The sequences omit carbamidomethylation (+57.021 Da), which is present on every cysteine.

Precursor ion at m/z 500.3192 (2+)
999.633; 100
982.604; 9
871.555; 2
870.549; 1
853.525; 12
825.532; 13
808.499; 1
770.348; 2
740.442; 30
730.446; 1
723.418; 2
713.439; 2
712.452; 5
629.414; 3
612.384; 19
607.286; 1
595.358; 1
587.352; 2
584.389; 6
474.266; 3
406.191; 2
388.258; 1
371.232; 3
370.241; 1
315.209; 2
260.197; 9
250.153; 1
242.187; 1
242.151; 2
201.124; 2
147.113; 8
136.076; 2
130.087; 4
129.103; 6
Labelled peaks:
m/z 147.113: y1
m/z 260.197: y2
m/z 388.258: y3
m/z 730.446: y6
m/z 250.153: b4++
m/z 612.384: b5
m/z 740.442: b6
m/z 853.525: b7
m/z 129.103: y1-H2O
m/z 130.087: y1-NH3
m/z 242.187: y2-H2O
m/z 371.232: y3-NH3
m/z 595.358: b5-NH3
m/z 723.418: b6-NH3
m/z 584.389: a5
m/z 712.452: a6
m/z 825.532: a7
m/z 999.633: precursor
m/z 242.151: QL internal
Candidate: RITQLQLK
Chance of being right: 0.99
Modifications: none; Molecular formula: C44H82N14O12; Calculated mass: 998.6237 Da; Precursor mass error: +0.2 ppm; Explained intensity: 87%; Bond coverage: 5 of 7; Order not shown by the fragments: R1-I2, T3-Q4

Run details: Organisms in this study: Spodoptera frugiperda and Trichoplusia ni. Enzyme: trypsin. These are deconvoluted peaks, so an ion of higher charge, the precursor included, can appear at its 1+ m/z.